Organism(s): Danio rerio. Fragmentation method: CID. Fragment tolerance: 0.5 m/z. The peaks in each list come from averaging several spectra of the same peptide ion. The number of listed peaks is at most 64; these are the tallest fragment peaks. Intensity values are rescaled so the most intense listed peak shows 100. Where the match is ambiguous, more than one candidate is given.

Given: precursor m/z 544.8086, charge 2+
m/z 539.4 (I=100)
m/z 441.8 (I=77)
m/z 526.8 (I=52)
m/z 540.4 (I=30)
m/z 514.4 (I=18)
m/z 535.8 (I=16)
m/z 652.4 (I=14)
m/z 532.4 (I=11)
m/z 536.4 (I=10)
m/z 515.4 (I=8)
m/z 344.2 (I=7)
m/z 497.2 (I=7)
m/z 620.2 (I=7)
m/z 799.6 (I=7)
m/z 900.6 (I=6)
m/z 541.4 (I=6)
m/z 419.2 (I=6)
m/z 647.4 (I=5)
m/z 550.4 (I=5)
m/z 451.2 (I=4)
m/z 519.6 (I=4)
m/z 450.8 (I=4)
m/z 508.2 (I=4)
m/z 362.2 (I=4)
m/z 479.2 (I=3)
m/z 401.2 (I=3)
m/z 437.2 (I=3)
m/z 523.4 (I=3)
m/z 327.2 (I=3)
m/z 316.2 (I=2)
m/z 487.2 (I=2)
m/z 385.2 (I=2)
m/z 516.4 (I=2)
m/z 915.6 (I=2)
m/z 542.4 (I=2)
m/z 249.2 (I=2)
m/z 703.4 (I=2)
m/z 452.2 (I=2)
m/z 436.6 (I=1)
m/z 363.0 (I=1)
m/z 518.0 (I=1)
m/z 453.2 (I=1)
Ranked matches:
1) TSTFLPGPIR	0.99
PTMs: none
Elemental formula: C50H81N13O14
Calculated monoisotopic mass: 1087.6026 Da
Bonds covered: 6 of 9
Order not shown by the fragments: T1-S2, P8-R10
Ion assignments:
385.2	y3
419.2	b4-H2O
437.2	b4
441.8	y8-H2O++
450.8	y8++
532.4	b5-H2O
535.8	precursor-H2O++
539.4	y5
540.4	y5 isotope
550.4	b5
647.4	b6
652.4	y6
799.6	y7
900.6	y8